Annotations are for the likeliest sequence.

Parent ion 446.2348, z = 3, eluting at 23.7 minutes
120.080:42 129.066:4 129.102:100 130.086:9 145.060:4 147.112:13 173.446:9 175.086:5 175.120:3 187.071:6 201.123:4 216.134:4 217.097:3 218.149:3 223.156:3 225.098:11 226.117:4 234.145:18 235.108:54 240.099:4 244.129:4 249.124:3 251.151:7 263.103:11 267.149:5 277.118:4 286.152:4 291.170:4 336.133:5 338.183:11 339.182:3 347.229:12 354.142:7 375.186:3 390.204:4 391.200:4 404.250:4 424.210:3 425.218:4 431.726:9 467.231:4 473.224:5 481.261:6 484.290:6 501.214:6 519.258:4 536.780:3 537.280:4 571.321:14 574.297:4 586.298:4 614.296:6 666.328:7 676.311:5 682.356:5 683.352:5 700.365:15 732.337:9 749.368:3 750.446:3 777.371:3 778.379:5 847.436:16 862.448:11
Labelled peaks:
147.112  y1
234.145  y2
347.229  y3
484.290  y4
571.321  y5
700.365  y6
847.436  y7
129.102  y1-H2O
130.086  y1-NH3
216.134  y2-H2O
682.356  y6-H2O
336.133  internal ESH-H2O
338.183  internal SHL
354.142  internal ESH
391.200  internal KDF
425.218  internal SHLS
501.214  internal FESH
120.080  imm F
Top candidate: VKDFFESHLSK (confidence 99%)
Modified residues: none; Monoisotopic mass: 1335.6823 Da; Precursor mass error: +0.2 ppm; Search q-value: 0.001; Taxon: Fusobacterium nucleatum; Residues whose order the peaks leave open: V1-F4

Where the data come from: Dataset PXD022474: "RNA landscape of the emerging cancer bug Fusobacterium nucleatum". Material from Fusobacterium nucleatum subsp. nucleatum ATCC 23726 was analysed. Proteins alkylated, acetone precipitated and trypsin digested; peptides desalted and analysed by nano LC-MS/MS on an Orbitrap Fusion with PicoView ion source. Sample details: strain: ATCC 23726. Digestion: trypsin. Acquisition details: instrument Orbitrap Fusion, fragmentation HCD.